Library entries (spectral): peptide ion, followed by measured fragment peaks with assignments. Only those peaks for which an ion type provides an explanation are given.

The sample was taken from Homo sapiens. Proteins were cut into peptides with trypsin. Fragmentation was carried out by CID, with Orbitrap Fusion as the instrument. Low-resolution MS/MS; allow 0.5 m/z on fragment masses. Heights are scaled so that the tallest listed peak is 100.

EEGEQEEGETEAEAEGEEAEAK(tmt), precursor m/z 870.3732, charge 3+
376.27; 68% <y1+> | 447.28; 82% <y2+> | 576.35; 63% <y3+> | 581.79; 24% <y9++> | 647.32; 43% <y4+> | 681.93; 18% <y11++> | 702.35; 12% <b6+> | 776.33; 21% <y5+>
796.71; 22% <y13++> | 824.36; 15% <b15++> | 831.15; 20% <b7+> | 852.69; 21% <b16++ or y14-H2O++> | 888.26; 12% <b8+> | 908.55; 12% <b17-H2O++> | 917.45; 24% <b17++> | 962.52; 19% <y7+>
981.69; 23% <b18++> | 1008.50; 14% <b19-H2O++> | 1017.40; 100% <b19++ or b9+> | 1019.03; 16% <y17++> | 1081.93; 44% <b20++> | 1108.43; 17% <b21-H2O++> | 1117.42; 100% <b21++> | 1247.39; 42% <b11+>
1248.34; 12% <b11+ 13C> | 1318.45; 33% <b12+> | 1447.47; 44% <b13+> | 1448.45; 12% <b13+ 13C> | 1518.59; 21% <b14+> | 1647.58; 38% <b15+>
Assignment confidence: 0.99